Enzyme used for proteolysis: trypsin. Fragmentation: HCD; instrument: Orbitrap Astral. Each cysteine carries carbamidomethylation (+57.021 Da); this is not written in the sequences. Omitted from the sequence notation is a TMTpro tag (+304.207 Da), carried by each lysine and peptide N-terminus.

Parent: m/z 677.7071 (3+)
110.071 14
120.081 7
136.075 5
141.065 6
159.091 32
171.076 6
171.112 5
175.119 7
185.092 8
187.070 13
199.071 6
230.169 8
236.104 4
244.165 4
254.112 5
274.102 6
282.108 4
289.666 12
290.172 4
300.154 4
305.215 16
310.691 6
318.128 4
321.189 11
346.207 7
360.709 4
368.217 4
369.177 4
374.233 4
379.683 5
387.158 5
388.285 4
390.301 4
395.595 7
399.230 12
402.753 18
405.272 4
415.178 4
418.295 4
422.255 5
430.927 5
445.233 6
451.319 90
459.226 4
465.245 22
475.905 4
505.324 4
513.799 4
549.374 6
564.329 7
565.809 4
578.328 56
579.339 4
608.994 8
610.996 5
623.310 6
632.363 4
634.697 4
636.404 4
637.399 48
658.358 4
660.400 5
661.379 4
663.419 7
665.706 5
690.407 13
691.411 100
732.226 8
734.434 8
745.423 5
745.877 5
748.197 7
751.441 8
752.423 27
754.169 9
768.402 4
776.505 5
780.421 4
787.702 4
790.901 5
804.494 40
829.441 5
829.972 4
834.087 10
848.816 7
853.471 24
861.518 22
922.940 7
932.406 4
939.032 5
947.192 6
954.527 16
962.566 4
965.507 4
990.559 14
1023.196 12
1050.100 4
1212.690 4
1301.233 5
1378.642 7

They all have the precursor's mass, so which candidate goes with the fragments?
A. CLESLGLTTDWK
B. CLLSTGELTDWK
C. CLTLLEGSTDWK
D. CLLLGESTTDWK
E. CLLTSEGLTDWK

D. Matched ions (b and y): 7 for A, 7 for B, 6 for C, 11 for D and 7 for E.

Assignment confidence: confident
Explained peaks: 159.091 imm. W, 171.112 internal-LG, 187.070 internal-GE, 274.102 internal-GES, 300.154 internal-LGE, 305.215 whole tag, 310.691 y2-NH3++, 318.128 internal-EST, 451.319 y1, 465.245 b1, 578.328 b2, 637.399 y2, 663.419 a3, 691.411 b3, 752.423 y3, 776.505 a4, 804.494 b4, 853.471 y4, 861.518 b5, 954.527 y5, 962.566 a6, 990.559 b6